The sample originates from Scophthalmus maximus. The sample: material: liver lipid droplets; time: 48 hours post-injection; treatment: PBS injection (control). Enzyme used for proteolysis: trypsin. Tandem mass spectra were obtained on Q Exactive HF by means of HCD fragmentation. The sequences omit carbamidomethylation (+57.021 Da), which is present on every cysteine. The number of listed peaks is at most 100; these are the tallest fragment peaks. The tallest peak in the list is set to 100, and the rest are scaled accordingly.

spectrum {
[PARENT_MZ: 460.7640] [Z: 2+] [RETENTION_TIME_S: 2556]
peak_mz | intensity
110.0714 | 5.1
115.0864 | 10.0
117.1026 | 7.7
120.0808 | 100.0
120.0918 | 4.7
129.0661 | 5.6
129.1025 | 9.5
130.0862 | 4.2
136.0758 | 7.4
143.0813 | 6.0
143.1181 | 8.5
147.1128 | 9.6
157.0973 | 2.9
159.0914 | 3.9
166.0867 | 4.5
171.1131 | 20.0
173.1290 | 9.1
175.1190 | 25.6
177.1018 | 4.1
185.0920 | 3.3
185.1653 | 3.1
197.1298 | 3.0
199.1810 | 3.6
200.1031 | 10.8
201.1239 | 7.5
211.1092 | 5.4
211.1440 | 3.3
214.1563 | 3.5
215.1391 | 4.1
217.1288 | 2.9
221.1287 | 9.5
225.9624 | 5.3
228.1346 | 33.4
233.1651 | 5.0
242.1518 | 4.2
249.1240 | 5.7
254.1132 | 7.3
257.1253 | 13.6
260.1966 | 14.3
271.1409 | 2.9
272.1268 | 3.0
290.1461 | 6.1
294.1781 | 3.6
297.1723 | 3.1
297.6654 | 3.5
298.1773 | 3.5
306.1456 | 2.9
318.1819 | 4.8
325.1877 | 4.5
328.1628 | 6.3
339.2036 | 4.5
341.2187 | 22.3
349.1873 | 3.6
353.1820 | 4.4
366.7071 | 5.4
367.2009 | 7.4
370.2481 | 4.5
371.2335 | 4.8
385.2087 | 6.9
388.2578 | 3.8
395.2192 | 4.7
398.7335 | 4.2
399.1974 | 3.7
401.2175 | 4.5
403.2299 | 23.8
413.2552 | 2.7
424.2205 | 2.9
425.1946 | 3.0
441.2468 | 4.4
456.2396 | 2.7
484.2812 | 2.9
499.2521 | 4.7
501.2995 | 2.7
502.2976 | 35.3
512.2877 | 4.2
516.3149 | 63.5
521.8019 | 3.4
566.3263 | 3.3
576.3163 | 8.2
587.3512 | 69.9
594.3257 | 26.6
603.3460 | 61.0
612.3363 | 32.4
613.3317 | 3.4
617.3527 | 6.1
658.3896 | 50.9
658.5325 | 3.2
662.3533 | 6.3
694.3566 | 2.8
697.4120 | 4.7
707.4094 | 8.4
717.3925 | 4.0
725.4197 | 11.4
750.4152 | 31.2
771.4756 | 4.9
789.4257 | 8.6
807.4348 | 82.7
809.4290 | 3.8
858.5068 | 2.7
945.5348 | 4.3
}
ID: LGFTVLDR
Conf.: almost certain
Molecular formula: C42H69N11O12 | Error: +0.8 ppm | Intensity explained: 39% | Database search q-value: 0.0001
Peaks accounted for: 175.1190 -> y1; 290.1461 -> y2; 403.2299 -> y3; 502.2976 -> y4; 603.3460 -> y5; 750.4152 -> y6; 807.4348 -> y7; 171.1131 -> b2; 318.1819 -> b3; 366.7071 -> y6-H2O 2+; 367.2009 -> y6-NH3 2+; 789.4257 -> y7-H2O; 395.2192 -> y7-H2O 2+; 401.2175 -> b4-H2O; 143.1181 -> a2; 306.1456 -> int(GFT); 120.0808 -> F immonium
Likely also present: VQLPSSLAAGAQLK/3 at m/z 461.61, with 147.1128 -> y1; 228.1346 -> b2; 260.1966 -> y2; 341.2187 -> b3; 388.2578 -> y3; 516.3149 -> y5; 587.3512 -> y6; 612.3363 -> b6; 658.3896 -> y7; 725.4197 -> b7; 771.4756 -> y8; 858.5068 -> y9; 945.5348 -> y10